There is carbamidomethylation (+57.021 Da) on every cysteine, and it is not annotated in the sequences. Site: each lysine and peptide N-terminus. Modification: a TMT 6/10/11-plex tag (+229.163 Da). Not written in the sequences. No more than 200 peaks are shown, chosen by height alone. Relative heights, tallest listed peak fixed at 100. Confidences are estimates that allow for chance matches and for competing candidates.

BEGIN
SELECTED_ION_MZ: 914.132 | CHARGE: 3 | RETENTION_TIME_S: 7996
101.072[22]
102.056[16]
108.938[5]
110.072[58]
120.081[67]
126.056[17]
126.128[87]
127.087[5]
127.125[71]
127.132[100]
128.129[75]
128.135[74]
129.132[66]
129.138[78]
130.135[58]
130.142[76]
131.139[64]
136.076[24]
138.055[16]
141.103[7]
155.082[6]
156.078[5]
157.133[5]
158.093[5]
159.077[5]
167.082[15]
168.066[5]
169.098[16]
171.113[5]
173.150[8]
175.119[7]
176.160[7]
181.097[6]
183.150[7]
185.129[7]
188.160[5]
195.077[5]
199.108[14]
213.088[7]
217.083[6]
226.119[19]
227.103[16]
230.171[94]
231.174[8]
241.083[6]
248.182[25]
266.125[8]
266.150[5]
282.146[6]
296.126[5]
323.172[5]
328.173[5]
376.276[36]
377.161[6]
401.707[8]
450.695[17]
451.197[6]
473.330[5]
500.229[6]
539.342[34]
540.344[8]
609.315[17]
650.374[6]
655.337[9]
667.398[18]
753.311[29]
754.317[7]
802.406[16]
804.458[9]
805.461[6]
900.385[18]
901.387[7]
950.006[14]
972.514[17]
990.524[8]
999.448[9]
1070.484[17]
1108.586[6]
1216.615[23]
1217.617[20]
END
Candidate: S[Phospho]QNNFVAILDLPEGEHQYK
Probability correct: 99%
Competing matches: none
PTMs: phosphorylation on S1
Elemental formula: C114[13C]8H189N28[15N]2O39P
Calculated mass: 2739.3675 Da
Explained intensity: 81%
Bonds covered: 11 of 18
Protein: 5'-AMP-activated protein kinase subunit beta-1 (Prkab1, Q9R078)
Assignments: 101.072 is immonium Q; 102.056 is immonium E; 110.072 is immonium H; 120.081 is immonium F; 126.128 is tag reporter; 127.125 is tag reporter; 127.132 is tag reporter; 128.129 is tag reporter; 128.135 is tag reporter; 129.132 is tag reporter; 129.138 is tag reporter; 130.135 is tag reporter; 130.142 is tag reporter; 131.139 is tag reporter; 136.076 is immonium Y; 157.133 is internal-AI-CO; 171.113 is internal-VA; 185.129 is internal-AI; 199.108 is internal-PE-CO; 227.103 is internal-PE; 230.171 is tag ion; 231.174 is tag ion 13C; 266.125 is internal-HQ; 376.276 is y1; 539.342 is y2; 540.344 is y2 13C; 650.374 is y3-NH3; 655.337 is b4-H3PO4; 667.398 is y3; 753.311 is b4; 754.317 is b4 13C; 802.406 is b5-H3PO4; 804.458 is y4; 805.461 is y4 13C; 900.385 is b5; 901.387 is b5 13C; 972.514 is b7-H3PO4; 990.524 is y6; 999.448 is b6; 1070.484 is b7; 1108.586 is y17^2+; 1216.615 is y8; 1217.617 is y8 13C

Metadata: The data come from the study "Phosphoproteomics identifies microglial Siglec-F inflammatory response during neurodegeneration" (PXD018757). The sample originates from Mus musculus. Recorded for this sample: method: TMT labelled, phosphopeptide enrichment, LC-MS/MS. Proteins were digested with trypsin. The data were collected using HCD fragmentation.